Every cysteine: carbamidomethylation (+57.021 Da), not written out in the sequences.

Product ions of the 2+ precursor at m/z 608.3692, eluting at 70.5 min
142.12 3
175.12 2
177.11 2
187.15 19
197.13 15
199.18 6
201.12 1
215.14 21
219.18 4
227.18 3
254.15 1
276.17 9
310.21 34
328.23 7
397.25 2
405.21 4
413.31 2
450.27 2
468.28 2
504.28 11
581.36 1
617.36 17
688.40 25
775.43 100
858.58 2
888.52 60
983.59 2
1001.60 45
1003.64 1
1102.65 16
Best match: ITLLSALVETR 99%
Mods: none
Chemical formula: C54H98N14O17
Calculated mass: 1214.7234 Da
Matched intensity: 94%
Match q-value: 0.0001
Species: Homo sapiens
Neutral mass: 1214.724 Da
Stretches of unproven order: none
Fragment matches:
m/z 775.43: y7
m/z 888.52: y8
m/z 1001.60: y9
m/z 310.21: b3-H2O
m/z 688.40: y6
m/z 215.14: b2
m/z 187.15: a2
m/z 617.36: y5
m/z 1102.65: y10
m/z 197.13: b2-H2O
m/z 504.28: y4
m/z 276.17: y2
m/z 328.23: b3
m/z 199.18: int. LL-CO
m/z 405.21: y3
m/z 227.18: int. LL
m/z 175.12: y1
m/z 983.59: y9-H2O
m/z 201.12: int. LS

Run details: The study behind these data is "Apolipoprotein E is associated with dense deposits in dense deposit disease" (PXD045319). The sample under study is from Homo sapiens. Protease for the digest: trypsin.